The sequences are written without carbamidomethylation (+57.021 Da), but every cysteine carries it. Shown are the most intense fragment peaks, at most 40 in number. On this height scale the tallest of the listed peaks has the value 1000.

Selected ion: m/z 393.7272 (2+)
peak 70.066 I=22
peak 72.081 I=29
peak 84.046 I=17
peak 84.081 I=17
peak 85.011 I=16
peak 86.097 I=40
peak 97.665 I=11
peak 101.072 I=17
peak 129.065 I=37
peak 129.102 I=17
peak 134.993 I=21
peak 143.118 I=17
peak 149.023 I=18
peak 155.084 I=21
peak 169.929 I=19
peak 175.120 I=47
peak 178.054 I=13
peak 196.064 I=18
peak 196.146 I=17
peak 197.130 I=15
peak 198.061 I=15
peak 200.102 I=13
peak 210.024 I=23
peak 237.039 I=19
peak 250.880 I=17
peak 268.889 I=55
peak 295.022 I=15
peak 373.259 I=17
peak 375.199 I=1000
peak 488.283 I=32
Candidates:
#1 AGAVDVVR 50%
Identified fragments: 175.120 (y1), 129.065 (b2), 488.283 (y4), 72.081 (imm V), 373.259 (y3), 101.072 (a2), 200.102 (b3)

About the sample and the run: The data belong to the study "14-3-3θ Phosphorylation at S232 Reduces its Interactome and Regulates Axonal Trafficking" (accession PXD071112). The sample analysed here came from Mus musculus. Recorded for this sample: material: cerebral cortex; genotype: 14-3-3θ S232D knock-in; sex: female; time: 3 months of age; extract: anti-14-3-3θ immunoprecipitation. Enzymatic digestion was performed using trypsin. MS2 spectra: HCD, acquired on LTQ Orbitrap Velos.